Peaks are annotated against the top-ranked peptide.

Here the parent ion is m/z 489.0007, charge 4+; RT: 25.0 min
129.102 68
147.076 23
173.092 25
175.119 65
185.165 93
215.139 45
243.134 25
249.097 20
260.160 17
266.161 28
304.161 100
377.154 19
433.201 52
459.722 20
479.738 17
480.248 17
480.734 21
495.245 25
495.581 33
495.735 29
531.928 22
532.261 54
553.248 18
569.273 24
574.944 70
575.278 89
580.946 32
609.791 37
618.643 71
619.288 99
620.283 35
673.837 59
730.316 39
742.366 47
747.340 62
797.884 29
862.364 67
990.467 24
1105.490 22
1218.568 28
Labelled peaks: 175.119 = y1 | 185.165 = a2 | 215.139 = internal-LE-CO | 243.134 = internal-LE | 266.161 = internal-HK | 304.161 = y2 | 433.201 = y3 | 495.245 = y11+++ | 495.581 = y11+++ iso1 | 495.735 = y7++ | 553.248 = y8++ | 580.946 = y13+++ | 609.791 = y9++ | 618.643 = y14+++ | 619.288 = y4 | 673.837 = y10++ | 730.316 = y5-NH3 | 742.366 = y11++ | 747.340 = y5 | 797.884 = y12-NH3++ | 862.364 = y6 | 990.467 = y7 | 1105.490 = y8 | 1218.568 = y9
Assignment: VLEQHKLN(deam)KDQWEER - 99%
Modifications: deamidation on N8; Elemental formula: C85H133N25O28; Calculated monoisotopic mass: 1951.9752 Da; Precursor error: -0.8 ppm; Explained intensity: 68%; Backbone bonds with an ion: 13 of 14; Taxon: Homo sapiens; Neutral mass: 1951.974 Da

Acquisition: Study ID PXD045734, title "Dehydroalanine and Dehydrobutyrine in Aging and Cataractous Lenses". In terms of species, the sample is from Homo sapiens. Protease used: trypsin. Instrument: Q Exactive, HCD.